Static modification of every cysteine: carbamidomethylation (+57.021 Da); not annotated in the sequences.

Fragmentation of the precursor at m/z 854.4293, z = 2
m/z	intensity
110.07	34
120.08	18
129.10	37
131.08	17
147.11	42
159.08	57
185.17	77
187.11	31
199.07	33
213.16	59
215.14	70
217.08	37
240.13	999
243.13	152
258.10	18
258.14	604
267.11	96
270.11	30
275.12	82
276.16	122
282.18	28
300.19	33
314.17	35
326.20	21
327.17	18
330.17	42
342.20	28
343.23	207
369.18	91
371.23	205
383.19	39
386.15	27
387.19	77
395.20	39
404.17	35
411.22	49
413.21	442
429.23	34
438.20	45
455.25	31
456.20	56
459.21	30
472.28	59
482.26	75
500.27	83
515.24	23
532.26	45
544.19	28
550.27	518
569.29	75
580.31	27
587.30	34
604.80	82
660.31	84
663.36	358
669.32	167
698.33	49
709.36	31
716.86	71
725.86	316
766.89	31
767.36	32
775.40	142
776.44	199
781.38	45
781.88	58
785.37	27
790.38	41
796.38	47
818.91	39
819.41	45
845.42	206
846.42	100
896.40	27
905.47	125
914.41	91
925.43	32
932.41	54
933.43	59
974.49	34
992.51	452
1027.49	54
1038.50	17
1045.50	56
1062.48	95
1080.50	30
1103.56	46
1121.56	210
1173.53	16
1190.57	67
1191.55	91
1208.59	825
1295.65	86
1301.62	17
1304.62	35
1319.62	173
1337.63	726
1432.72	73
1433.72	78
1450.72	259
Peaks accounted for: y1 +K 147.11, y2 +E 276.16, y3 +H 413.21, y4 +H 550.27, y5 +L 663.36, y6 +I 776.44, y7 +E 905.47, y8 +S 992.51, y9 +E 1121.56, y10 +S 1208.59, y10(2+) 604.80, y11 +E 1337.63, y11(2+) 669.32, y12 +I 1450.72, y12(2+) 725.86, y13(2+) +V 775.40, y14(2+) +S 818.91, b2 +AS 159.08, b3 +V 258.14, b4 +I 371.23, b5 +E 500.27, b6 +S 587.30, b10 1045.50, b12 +LH 1295.65, b13 +H 1432.72, b13(2+) 716.86, b14(2+) +E 781.38, y1-18 129.10, y3-18 395.20, y4-18 532.26, y9-18 1103.56, y10-18 1190.57, y11-18 1319.62, y11-18(2+) 660.31, b3-18 240.13, b5-18 482.26, b6-18 569.29, b7-18 698.33, b8-18 785.37, b9-18 914.41, b10-18 1027.49, a2 131.08, a4 343.23, a5 472.28, p-18(2+) 845.42, VI-28 internal 185.17, SV internal 187.11, ES-18 internal 199.07, VI internal 213.16, IE-28 internal 215.14, ES internal 217.08, IE internal 243.13, HE internal 267.11, HH internal 275.12, SVI-18 internal 282.18, SVI internal 300.19, IES internal 330.17, VIE internal 342.20, HHE-18 internal 386.15, HHE internal 404.17, SVIE internal 429.23, IESE internal 459.21, H immonium 110.07, b14(2+) isotope 781.88, y14(2+) isotope 819.41, b13 isotope 1433.72
Peptide call: ASVIESESEILHHEK
ID confidence: 99%
Modified residues: none; Chemical formula: C73H118N20O27; Error: -2.0 ppm; Intensity explained: 88%; Protein: E3 ubiquitin-protein ligase UBR4 (UBR4, Q5T4S7); Protein's organism: Homo sapiens; Neutral mass: 1706.844 Da

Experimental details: Sample origin: Homo sapiens. Precursors were fragmented using HCD.